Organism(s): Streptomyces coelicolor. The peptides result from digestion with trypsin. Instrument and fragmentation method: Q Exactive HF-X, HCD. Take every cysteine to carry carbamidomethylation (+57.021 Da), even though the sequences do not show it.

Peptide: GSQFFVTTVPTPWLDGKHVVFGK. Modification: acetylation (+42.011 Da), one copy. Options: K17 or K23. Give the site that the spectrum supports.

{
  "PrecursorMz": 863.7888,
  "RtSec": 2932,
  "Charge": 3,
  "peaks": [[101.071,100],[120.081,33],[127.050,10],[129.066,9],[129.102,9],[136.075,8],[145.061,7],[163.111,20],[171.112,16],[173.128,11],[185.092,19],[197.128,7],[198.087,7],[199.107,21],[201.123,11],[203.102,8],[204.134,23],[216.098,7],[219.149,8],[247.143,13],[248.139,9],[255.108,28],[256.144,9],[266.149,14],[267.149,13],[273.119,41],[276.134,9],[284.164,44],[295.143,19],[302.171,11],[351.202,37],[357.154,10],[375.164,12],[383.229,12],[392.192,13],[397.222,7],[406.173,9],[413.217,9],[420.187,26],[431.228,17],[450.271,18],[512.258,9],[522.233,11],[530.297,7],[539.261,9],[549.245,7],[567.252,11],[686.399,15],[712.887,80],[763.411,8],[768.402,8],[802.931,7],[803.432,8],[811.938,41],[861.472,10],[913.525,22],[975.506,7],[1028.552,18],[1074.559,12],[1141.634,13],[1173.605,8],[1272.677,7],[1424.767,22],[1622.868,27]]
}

y2 at 204.134, y3 at 351.202 and y4 at 450.271 can be explained by K17 but not by K23. With the modification at K17, the peptide reads GSQFFVTTVPTPWLDGK(+42.01)HVVFGK.

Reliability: firm
Annotated peaks: 101.071 -> imm(Q) | 712.887 -> y12²⁺ | 273.119 -> b3 | 811.938 -> y14²⁺ | 351.202 -> y3 | 120.081 -> imm(F) | 255.108 -> b3-H2O | 1622.868 -> y14 | 420.187 -> b4 | 204.134 -> y2 | 913.525 -> y8 | 1424.767 -> y12 | 199.107 -> int PT | 185.092 -> int TT-H2O | 295.143 -> int FF | 1028.552 -> y9 | 450.271 -> y4 | 171.112 -> int PT-CO | 686.399 -> y6 | 392.192 -> a4 | 267.149 -> int FF-CO | 247.143 -> int FV | 1141.634 -> y10 | 173.128 -> int VT-CO | 201.123 -> int VT | 567.252 -> b5 | 302.171 -> int VTT | 127.050 -> b2-H2O | 861.472 -> y15²⁺ | 276.134 -> int QF | 129.102 -> y1-H2O | 248.139 -> int QF-CO | 539.261 -> a5 | 219.149 -> int FV-CO | 763.411 -> y13²⁺ | 203.102 -> int TT | 803.432 -> y14-H2O²⁺+i | 145.061 -> b2 | 197.128 -> int VP | 549.245 -> b5-H2O | 216.098 -> int SQ | 397.222 -> int PWL | 198.087 -> int SQ-H2O | 802.931 -> y14-H2O²⁺